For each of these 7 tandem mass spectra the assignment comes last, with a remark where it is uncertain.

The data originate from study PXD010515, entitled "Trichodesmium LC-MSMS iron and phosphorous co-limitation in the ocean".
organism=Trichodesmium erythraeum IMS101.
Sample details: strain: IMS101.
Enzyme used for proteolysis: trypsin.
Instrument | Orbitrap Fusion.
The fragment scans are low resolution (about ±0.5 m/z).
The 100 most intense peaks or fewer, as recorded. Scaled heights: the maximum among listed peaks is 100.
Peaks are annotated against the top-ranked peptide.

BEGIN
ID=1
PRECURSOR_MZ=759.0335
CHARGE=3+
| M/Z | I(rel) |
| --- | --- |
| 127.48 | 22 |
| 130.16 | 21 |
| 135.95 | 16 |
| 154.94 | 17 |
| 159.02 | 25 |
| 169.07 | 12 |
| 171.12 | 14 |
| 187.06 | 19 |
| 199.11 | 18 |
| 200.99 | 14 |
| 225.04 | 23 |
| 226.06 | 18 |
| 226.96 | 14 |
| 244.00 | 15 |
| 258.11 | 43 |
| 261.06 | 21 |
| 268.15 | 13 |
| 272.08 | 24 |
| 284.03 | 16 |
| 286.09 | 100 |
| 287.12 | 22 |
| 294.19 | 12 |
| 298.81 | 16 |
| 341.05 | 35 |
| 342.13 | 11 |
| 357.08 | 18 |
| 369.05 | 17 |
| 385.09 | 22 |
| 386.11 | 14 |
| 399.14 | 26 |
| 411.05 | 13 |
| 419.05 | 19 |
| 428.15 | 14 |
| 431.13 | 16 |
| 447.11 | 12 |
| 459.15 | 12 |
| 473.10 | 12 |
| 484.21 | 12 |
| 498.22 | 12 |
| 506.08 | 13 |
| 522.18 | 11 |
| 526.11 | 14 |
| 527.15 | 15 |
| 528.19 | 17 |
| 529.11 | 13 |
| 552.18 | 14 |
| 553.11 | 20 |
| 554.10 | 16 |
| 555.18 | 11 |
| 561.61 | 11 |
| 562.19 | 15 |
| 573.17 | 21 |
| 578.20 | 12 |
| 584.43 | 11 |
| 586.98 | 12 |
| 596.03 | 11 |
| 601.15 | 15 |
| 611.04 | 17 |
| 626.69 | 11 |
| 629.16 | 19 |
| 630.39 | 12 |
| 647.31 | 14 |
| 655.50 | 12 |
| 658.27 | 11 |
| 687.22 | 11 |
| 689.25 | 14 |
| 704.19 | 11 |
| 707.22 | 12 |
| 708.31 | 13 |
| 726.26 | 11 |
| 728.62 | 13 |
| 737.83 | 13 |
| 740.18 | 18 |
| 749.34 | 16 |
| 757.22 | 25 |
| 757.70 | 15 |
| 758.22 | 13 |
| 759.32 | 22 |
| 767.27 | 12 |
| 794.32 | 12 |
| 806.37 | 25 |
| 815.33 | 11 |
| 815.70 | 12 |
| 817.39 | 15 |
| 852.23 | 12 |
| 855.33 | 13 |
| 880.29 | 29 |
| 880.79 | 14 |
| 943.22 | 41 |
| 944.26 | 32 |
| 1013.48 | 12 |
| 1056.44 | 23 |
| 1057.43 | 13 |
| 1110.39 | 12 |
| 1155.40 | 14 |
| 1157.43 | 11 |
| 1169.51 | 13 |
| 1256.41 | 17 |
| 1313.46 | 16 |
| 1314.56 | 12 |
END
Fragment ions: 135.95: imm(Y), 159.02: imm(W), 171.12: y3++, 258.11: a2+, 286.09: b2+, 341.05: y3+, 357.08: a3+, 385.09: b3+, 527.15: y5+, 629.16: y11++, 740.18: y7-NH3+, 767.27: y14++, 880.29: y16++, 943.22: y8+, 944.26: y8+ isotope, 1056.44: y9+, 1057.43: y9+ isotope, 1169.51: y10+, 1313.46: y12+
Candidate: VWVMPEGYGSLLWTEAN(deam)HGK - more likely than not

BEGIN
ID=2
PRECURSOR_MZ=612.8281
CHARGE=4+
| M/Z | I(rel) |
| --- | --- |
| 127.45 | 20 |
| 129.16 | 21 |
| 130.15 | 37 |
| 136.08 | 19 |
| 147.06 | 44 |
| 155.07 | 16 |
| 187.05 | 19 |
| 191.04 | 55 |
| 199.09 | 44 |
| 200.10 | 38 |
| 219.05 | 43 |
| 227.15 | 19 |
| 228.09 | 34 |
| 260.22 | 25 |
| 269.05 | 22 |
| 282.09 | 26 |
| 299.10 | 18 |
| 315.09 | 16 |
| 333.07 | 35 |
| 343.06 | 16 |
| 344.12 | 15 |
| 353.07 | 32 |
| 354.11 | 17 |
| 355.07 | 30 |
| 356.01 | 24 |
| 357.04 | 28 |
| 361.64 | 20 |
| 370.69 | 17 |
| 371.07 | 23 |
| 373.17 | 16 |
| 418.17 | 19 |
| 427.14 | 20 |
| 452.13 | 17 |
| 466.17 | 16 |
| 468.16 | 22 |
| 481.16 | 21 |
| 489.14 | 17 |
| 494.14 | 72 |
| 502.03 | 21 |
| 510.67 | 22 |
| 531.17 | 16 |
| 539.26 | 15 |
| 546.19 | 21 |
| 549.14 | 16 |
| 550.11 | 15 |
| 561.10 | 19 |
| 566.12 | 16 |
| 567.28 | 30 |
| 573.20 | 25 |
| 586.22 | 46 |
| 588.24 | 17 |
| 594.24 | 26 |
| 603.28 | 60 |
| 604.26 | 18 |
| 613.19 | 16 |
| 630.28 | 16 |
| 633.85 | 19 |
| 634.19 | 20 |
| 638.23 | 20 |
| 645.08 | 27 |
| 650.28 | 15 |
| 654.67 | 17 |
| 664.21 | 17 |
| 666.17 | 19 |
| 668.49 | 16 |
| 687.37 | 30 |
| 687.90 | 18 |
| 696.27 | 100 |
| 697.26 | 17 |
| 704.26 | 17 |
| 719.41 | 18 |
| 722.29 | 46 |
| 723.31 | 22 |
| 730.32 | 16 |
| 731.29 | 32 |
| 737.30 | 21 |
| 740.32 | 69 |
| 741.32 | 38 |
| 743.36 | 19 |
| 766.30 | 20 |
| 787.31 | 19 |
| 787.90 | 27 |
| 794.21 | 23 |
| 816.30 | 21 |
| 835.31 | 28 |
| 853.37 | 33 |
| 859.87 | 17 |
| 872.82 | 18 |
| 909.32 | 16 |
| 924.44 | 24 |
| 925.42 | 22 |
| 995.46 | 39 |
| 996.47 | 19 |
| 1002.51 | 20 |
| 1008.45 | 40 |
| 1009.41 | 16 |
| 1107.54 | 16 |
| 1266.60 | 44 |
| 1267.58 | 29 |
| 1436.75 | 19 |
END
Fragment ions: 147.06: y1+, 187.05: y3++, 191.04: a2+, 219.05: b2+, 260.22: y2+, 333.07: b3+, 370.69: y6++, 373.17: y3+, 427.14: y7++, 489.14: a5+, 586.22: y5-NH3+, 603.28: y5+, 604.26: y5+ isotope, 633.85: y12++, 731.29: b7+, 740.32: y6+, 741.32: y6+ isotope, 787.90: y15++, 853.37: y7+, 859.87: y17++, 924.44: y8+, 995.46: y9+, 996.47: y9+ isotope, 1002.51: y20++, 1266.60: y12+, 1267.58: y12+ isotope, 1436.75: y14+
Candidate: M(ox)ANLATIGSHAVN(deam)GVAALHTELLK - highly likely
Explained intensity: 33%
Source protein: Alpha-1,4 glucan phosphorylase (Tery_3694, Q10YB9)
Location: 442-465

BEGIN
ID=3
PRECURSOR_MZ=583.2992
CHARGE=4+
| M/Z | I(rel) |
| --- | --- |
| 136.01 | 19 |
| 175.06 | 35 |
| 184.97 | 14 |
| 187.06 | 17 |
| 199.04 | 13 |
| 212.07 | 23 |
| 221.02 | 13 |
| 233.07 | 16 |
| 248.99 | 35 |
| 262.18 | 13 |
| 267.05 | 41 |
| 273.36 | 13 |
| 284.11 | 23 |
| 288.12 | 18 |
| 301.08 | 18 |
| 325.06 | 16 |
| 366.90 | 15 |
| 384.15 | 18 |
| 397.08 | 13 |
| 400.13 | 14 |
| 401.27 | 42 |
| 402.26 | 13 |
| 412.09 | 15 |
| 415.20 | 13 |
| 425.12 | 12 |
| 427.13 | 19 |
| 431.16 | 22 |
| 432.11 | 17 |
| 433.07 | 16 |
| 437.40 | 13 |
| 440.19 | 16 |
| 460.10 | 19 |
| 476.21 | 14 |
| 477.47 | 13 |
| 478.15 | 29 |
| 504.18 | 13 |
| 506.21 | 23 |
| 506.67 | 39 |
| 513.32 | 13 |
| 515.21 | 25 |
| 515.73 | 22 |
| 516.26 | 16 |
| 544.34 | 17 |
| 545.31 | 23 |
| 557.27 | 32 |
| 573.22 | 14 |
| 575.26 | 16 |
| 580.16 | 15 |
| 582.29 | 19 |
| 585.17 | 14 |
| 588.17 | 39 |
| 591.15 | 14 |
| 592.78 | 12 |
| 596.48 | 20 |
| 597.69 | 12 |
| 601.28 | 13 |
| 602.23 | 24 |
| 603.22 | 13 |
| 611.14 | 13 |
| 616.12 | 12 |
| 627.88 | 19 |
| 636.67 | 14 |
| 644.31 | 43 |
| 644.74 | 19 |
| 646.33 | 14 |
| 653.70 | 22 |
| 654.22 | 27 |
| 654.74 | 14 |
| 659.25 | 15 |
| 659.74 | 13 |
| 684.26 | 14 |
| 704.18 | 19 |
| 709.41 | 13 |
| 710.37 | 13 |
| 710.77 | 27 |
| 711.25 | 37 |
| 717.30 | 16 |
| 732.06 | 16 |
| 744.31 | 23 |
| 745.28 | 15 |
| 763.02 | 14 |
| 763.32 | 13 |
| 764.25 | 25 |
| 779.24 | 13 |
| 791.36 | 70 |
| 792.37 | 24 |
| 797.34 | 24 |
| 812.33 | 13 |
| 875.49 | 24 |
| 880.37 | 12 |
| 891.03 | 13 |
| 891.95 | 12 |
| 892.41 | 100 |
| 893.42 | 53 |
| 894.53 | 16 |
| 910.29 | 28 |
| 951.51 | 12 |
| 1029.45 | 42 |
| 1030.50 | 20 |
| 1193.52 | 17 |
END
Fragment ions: 136.01: imm(Y), 175.06: y1+, 248.99: b2-H2O+, 267.05: b2+, 288.12: y2+, 384.15: y3-NH3+, 401.27: y3+, 402.26: y3+ isotope, 460.10: b4-H2O+, 478.15: b4+, 557.27: y5+, 573.22: b5-H2O+, 591.15: b5+, 644.31: y6+, 653.70: y11++, 763.32: b7+, 791.36: y7+, 792.37: y7+ isotope, 812.33: y14++, 892.41: y8+, 893.42: y8+ isotope, 910.29: b8+, 1029.45: y9+, 1030.50: y9+ isotope
Candidate: EHPNIN(deam)GFINYHTFSGVILR isolated at M+1 - more likely than not / EHPNINGFIN(deam)YHTFSGVILR isolated at M+1 - less likely
Source protein: Peptidase M14, carboxypeptidase A (Tery_2921, Q110I7)
Location: 254-273

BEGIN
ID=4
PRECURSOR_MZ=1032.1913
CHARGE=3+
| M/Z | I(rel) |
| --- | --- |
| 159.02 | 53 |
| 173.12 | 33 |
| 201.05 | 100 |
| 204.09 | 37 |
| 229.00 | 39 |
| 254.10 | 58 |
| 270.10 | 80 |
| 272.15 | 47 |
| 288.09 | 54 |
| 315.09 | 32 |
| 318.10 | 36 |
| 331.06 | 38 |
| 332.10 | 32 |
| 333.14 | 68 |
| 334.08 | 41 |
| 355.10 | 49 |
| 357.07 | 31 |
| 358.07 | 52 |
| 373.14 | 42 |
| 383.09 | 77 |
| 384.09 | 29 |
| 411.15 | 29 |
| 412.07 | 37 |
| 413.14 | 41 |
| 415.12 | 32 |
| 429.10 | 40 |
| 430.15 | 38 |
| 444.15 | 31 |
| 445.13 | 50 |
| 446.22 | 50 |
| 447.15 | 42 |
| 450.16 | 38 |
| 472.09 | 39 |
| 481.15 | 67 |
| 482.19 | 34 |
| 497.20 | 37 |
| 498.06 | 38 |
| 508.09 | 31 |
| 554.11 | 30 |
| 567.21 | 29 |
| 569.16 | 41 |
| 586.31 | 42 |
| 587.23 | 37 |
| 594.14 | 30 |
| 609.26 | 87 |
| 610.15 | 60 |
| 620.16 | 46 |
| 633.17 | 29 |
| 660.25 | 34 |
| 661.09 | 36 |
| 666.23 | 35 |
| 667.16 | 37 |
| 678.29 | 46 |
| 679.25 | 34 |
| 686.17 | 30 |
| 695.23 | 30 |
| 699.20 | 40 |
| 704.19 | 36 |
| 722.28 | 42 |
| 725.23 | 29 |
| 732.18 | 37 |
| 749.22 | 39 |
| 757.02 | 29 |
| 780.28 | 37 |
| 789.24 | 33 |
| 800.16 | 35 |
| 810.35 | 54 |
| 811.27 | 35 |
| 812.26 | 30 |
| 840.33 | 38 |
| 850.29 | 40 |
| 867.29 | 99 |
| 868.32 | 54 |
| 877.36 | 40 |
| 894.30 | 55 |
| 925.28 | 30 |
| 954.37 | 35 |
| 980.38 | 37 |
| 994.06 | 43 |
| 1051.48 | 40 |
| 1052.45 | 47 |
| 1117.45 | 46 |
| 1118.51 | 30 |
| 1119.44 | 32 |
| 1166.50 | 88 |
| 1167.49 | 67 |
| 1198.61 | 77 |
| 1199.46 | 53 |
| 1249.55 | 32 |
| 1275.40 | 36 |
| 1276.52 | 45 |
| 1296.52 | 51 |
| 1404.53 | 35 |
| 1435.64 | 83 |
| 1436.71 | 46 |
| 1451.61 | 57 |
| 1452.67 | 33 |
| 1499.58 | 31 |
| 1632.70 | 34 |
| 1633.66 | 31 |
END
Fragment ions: 159.02: b2+, 204.09: y2+, 272.15: b3+, 318.10: y3+, 481.15: y4+, 586.31: b6+, 594.14: y5+, 695.23: y6+, 749.22: b7+, 810.35: y7+, 811.27: y7+ isotope, 840.33: y16++, 867.29: y8+, 868.32: y8+ isotope, 925.28: y18++, 980.38: y9+, 1051.48: y10+, 1198.61: y11+, 1199.46: y11+ isotope, 1451.61: y14+, 1452.67: y14+ isotope
Candidate: ASIENAYPGDIIGLNNPGVFAIGDTIYNGK isolated at M+1 - almost certain
Explained intensity: 23%
Source protein: Peptide chain release factor 3 (prfC, Q110K2)
Location: 357-386

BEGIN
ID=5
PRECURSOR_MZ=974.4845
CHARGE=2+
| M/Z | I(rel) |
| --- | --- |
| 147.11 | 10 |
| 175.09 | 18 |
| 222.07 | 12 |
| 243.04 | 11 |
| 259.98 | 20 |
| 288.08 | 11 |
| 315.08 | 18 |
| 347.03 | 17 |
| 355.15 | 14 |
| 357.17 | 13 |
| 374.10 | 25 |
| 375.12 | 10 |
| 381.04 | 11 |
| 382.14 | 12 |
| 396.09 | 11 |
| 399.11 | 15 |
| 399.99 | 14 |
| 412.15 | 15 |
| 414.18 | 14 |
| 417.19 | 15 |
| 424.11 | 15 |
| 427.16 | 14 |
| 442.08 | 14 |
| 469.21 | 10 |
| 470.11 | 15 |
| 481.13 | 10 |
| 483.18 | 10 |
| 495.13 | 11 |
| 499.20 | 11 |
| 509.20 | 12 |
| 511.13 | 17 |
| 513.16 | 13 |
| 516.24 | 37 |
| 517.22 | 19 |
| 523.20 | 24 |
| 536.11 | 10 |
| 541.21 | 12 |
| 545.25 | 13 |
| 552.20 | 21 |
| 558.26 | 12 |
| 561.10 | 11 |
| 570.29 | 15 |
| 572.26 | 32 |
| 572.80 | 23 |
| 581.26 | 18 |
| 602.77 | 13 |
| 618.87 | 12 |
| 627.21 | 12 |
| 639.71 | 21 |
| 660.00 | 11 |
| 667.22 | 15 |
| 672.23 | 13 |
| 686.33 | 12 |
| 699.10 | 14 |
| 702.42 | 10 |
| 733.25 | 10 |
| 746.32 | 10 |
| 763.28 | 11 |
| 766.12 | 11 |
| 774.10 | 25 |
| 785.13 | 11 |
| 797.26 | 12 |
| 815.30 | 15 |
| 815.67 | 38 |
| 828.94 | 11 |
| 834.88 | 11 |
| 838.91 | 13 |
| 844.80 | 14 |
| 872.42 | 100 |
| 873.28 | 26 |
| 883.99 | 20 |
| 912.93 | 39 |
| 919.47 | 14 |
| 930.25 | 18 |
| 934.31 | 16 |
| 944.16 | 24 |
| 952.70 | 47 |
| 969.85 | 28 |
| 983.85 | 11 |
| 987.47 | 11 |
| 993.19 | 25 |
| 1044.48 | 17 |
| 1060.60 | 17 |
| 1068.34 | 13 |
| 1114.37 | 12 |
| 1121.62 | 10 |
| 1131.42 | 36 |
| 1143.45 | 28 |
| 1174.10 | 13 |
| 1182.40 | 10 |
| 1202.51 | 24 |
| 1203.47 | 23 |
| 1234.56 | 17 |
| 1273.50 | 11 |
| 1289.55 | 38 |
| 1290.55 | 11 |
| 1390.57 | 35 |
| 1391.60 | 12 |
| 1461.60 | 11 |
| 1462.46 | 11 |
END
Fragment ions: 175.09: y1+, 259.98: b3+, 374.10: b4+, 399.11: y3-H2O+, 417.19: y3+, 469.21: b5-H2O+, 470.11: b5-NH3+, 499.20: y4-NH3+, 516.24: y4+, 541.21: b6-NH3+, 558.26: b6+, 702.42: y6+, 746.32: b8+, 815.30: y7+, 844.80: y17++, 872.42: y8+, 873.28: y8+ isotope, 987.47: y9+, 1044.48: y10+, 1131.42: y11+, 1202.51: y12+, 1289.55: y13+, 1290.55: y13+ isotope, 1390.57: y14+, 1391.60: y14+ isotope, 1461.60: y15+, 1462.46: y15+ isotope
Candidate: TSANIATSASGN(deam)GLADVLER - almost certain
Explained intensity: 33%
Source protein: Gas vesicle protein GVPa (Tery_2330, Q112M2)
Location: 3-22

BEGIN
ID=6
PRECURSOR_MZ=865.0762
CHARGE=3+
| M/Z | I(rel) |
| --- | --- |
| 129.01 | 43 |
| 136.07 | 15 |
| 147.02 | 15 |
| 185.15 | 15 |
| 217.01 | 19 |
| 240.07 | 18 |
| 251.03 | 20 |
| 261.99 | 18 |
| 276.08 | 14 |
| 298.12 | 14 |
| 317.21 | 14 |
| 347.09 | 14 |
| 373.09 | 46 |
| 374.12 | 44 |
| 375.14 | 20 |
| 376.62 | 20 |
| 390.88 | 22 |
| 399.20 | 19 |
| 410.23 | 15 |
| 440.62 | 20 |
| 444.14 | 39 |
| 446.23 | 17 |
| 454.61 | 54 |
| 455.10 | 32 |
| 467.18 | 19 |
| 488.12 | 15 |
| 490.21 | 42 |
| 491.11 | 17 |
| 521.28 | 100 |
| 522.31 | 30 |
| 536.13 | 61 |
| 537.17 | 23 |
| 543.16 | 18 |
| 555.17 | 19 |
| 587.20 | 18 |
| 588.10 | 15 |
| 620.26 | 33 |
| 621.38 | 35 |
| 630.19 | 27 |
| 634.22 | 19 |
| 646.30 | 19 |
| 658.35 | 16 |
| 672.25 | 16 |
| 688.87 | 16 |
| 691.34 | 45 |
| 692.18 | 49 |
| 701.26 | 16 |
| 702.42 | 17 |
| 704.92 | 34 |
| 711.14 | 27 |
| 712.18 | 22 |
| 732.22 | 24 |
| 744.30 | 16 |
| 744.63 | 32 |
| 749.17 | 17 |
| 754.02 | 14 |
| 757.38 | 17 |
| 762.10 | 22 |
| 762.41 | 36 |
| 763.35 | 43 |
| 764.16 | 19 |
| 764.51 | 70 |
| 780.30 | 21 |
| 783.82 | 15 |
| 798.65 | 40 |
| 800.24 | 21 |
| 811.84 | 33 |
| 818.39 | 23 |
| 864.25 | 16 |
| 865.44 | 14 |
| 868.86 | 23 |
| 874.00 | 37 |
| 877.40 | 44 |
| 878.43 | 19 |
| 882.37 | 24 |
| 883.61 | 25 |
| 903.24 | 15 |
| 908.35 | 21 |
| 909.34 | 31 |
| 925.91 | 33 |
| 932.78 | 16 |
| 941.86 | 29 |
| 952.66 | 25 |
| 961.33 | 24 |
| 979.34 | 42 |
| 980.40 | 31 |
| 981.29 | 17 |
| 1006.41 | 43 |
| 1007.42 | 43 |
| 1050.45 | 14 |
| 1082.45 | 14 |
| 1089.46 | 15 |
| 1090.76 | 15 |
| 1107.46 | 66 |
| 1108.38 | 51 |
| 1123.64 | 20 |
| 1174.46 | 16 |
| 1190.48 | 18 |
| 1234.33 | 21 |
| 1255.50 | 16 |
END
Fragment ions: 129.01: y1-H2O+, 136.07: imm(Y), 147.02: y1+, 251.03: a2+, 261.99: b2-NH3+, 317.21: y3+ or b5++, 374.12: y4+, 390.88: b6++, 454.61: b7++, 490.21: b8++, 521.28: y5+, 522.31: y5+ isotope, 536.13: b4+, 537.17: b4+ isotope, 620.26: y6+, 691.34: y7+, 744.30: y8-H2O+ or b13++, 762.41: y8+, 780.30: b6+, 877.40: y9+, 878.43: y9+ isotope, 908.35: b7+, 961.33: b8-H2O+, 979.34: b8+, 980.40: b8+ isotope, 1006.41: y10+, 1050.45: a9+, 1089.46: y11-H2O+, 1107.46: y11+, 1108.38: y11+ isotope
Candidate: N(deam)YKEPFQAVSSSM(ox)TEDAAVFGGLK - highly likely
Explained intensity: 39%
Source protein: Nitrogenase molybdenum-iron protein beta chain (nifK, O84930)
Location: 105-128

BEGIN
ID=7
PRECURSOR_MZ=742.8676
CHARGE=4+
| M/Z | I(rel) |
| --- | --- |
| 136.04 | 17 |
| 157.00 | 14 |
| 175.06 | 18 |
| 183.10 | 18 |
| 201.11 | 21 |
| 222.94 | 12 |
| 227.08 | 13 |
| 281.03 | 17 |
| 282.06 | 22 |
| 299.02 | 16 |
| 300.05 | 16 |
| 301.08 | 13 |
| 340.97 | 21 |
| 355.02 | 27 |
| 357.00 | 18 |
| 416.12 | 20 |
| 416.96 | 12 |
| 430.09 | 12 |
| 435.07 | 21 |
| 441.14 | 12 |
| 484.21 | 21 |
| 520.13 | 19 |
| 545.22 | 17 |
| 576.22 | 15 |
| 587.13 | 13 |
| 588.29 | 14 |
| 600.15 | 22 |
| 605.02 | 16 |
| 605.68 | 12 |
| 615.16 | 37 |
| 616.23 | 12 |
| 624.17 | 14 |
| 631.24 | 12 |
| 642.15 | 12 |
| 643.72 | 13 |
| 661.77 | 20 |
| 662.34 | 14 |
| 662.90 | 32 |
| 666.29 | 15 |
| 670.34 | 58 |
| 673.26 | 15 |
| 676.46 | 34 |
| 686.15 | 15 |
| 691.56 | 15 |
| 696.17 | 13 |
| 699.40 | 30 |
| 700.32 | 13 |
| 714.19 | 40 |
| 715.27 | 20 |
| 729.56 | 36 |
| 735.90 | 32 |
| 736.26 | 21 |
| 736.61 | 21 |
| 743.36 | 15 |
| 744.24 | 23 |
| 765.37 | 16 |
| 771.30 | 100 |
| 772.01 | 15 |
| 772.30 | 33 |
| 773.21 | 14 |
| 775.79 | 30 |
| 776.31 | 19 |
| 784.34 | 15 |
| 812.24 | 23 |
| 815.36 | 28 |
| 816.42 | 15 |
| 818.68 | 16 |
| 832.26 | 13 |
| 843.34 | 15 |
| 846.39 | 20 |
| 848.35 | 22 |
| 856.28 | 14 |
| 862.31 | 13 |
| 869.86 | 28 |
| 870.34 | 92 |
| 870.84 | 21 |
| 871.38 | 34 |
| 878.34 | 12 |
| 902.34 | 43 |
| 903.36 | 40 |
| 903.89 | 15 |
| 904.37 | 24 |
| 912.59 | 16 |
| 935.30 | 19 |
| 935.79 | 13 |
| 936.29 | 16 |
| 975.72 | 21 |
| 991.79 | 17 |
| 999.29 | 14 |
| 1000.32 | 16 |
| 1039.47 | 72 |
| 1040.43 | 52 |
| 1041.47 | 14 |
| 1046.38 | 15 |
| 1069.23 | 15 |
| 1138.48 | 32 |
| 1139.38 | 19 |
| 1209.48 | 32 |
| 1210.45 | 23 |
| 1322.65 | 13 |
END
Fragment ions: 157.00: y1-H2O+, 175.06: y1+, 416.12: y4+, 484.21: b5+, 520.13: y10++, 545.22: y5+, 587.13: a6+, 615.16: b6+, 616.23: b6+ isotope, 661.77: y13++, 673.26: y6+, 714.19: b7+, 715.27: b7+ isotope, 771.30: b8+, 775.79: y15++, 815.36: y8+, 816.42: y8+ isotope, 870.34: b9+, 878.34: y17++, 902.34: y9+, 935.30: y18++, 999.29: b10+, 1039.47: y10+, 1040.43: y10+ isotope, 1138.48: y11+, 1139.38: y11+ isotope, 1209.48: y12+, 1210.45: y12+ isotope, 1322.65: y13+
Candidate: AHAFGMVGVEVDGM(ox)DILAVHSAAQEAVAR isolated at M+1 - almost certain
Explained intensity: 39%
Source protein: Pyruvate dehydrogenase E1 component subunit alpha (pdhA, Q10UV4)
Location: 217-245